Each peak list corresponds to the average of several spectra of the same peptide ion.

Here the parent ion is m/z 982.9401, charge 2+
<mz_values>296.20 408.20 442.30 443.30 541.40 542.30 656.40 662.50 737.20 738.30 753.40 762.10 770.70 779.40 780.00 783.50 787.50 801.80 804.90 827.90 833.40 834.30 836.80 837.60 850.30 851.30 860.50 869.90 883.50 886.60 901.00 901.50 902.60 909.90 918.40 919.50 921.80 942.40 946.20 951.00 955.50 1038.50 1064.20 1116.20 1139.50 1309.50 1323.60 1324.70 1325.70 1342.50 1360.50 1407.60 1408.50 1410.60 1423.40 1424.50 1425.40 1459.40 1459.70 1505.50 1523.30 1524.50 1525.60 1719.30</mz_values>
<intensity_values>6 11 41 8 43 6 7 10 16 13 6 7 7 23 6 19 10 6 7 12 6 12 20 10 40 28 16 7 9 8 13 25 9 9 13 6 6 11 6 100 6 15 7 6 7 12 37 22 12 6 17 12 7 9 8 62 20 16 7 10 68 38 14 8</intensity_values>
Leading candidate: YEDM(ox)SPSTHNMDVPVVK
Confidence in the match: confident, 99%
Chemical formula: C83H129N21O30S2
Share of listed intensity explained: 43%
Bonds covered: 13 of 16
Marked peaks:
442.30 → y4
541.40 → y5
656.40 → y6
787.50 → y7
901.50 → y8
1038.50 → y9
1139.50 → y10
1323.60 → y12
662.50 → y12^2
1410.60 → y13
779.40 → y14^2
836.80 → y15^2
408.20 → b3
1309.50 → b11
1424.50 → b12
860.50 → b15^2
909.90 → b16^2
883.50 → y8-H2O
827.90 → y15-H2O^2
1505.50 → b13-H2O
443.30 → y4 isotope
542.30 → y5 isotope
902.60 → y8 isotope
1324.70 → y12 isotope
1425.40 → b12 isotope

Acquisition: The sample derives from Schizosaccharomyces pombe. Ion dissociation was performed by CID. MS2 resolution: low (0.5 m/z tolerance).